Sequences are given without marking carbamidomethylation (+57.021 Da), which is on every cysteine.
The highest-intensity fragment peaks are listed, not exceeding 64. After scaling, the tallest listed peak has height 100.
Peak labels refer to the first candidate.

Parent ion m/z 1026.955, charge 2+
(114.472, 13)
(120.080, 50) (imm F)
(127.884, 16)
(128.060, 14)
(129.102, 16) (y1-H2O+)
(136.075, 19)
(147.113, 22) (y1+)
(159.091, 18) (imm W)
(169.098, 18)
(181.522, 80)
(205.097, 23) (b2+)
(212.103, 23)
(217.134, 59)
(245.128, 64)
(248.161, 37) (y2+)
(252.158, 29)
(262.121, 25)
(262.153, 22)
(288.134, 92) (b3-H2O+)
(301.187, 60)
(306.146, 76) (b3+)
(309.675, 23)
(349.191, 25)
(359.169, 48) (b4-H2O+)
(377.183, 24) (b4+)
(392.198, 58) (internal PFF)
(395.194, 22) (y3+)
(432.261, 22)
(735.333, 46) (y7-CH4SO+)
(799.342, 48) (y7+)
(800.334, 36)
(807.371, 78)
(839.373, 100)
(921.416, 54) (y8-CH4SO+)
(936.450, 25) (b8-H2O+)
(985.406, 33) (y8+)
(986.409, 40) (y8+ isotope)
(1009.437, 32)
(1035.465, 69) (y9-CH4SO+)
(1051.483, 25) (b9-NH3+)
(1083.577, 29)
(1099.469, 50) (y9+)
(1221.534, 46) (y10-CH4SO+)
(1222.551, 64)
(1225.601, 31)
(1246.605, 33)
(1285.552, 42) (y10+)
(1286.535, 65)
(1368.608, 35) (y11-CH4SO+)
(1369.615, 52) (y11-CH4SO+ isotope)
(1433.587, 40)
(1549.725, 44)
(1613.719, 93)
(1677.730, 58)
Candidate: FGTAPFFWNWGM[+15.9949]EAM[+15.9949]TK (0.99)
Modified residues: oxidation on M12 and oxidation on M15
Formula: C97H129N21O25S2
Calculated monoisotopic mass: 2051.8910 Da
Matched intensity: 46%
Protein: Saccharopine dehydrogenase NADP binding domain-containing protein (KIW84_074118, A0A9D4VRV3)
Position in protein: 307-323
Taxon: Pisum sativum
Order not fixed by the main ion series: F1-G2, P5-F7, G11-A14

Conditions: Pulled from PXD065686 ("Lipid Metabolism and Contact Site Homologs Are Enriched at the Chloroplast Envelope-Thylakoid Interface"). Sample organism: Lathyrus oleraceus. Experimental condition: material: chloroplast membrane fraction; extract: sucrose gradient membrane fraction, in-gel tryptic digest. Digest: trypsin. Mass spectrometer used: Orbitrap Eclipse.